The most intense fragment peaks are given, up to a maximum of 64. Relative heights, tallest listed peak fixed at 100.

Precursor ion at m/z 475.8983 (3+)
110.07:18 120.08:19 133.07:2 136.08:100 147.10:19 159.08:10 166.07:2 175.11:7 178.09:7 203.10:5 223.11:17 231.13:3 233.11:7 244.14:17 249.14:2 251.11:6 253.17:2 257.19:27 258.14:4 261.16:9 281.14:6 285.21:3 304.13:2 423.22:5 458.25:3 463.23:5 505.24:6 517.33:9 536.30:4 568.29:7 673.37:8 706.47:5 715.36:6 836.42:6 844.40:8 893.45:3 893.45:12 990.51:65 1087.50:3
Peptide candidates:
1. YSANPGYHLFEK 99%
Mods: none
Formula: C67H92N16O19
Explained intensity: 62%
Cleavages seen: 6 of 11
Precursor neutral mass: 1424.673 Da
Peak identities: {"110.07": "H immonium", "120.08": "F immonium", "136.08": "Y immonium", "223.11": "a2", "258.14": "y2-H2O", "304.13": "b3-H2O", "423.22": "y3", "536.30": "y4", "568.29": "int PGYHL", "673.37": "y5", "715.36": "int PGYHLF", "836.42": "y6", "893.45": "y7", "990.51": "y8", "1087.50": "y9-NH3"}

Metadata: The digest was prepared with trypsin.